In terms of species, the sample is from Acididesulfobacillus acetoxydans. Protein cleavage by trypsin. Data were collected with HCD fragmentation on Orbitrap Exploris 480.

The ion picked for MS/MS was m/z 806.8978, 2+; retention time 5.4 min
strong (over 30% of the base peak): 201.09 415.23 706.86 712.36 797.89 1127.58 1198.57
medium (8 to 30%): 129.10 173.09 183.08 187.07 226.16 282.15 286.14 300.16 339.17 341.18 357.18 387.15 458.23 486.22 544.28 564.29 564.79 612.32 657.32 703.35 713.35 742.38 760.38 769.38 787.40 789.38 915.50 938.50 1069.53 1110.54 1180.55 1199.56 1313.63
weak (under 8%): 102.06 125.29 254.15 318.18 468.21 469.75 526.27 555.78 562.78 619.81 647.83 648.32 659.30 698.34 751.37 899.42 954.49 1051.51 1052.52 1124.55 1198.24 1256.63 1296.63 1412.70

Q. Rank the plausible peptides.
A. EAVGEPDKKDEPKNG - 99%

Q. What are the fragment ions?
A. 102.06 = a1 | 173.09 = a2 | 183.08 = b2-H2O | 187.07 = internal-GE | 201.09 = b2 | 226.16 = internal-PK | 282.15 = b3-H2O | 286.14 = internal-VGE | 300.16 = b3 | 318.18 = y3 | 339.17 = b4-H2O | 341.18 = internal-PDK | 357.18 = b4 | 415.23 = y4 | 458.23 = a5 | 468.21 = b5-H2O | 486.22 = b5 | 544.28 = y5 | 555.78 = y10-NH3^2 | 564.29 = y10^2 | 619.81 = y11-H2O^2 | 648.32 = b12^2 | 657.32 = y12^2 | 659.30 = y6 | 698.34 = y13-NH3^2 | 703.35 = b13-H2O^2 | 706.86 = y13^2 | 712.36 = b13^2 | 713.35 = internal-PDKKDE | 742.38 = y14^2 | 760.38 = b14-H2O^2 | 769.38 = b14^2 | 787.40 = y7 | 797.89 = precursor-H2O^2 | 915.50 = y8 | 954.49 = b9 | 1051.51 = b10-H2O | 1069.53 = b10 | 1110.54 = y10-NH3 | 1127.58 = y10 | 1180.55 = b11-H2O | 1198.57 = b11 | 1256.63 = y11 | 1296.63 = y12-NH3 | 1313.63 = y12 | 1412.70 = y13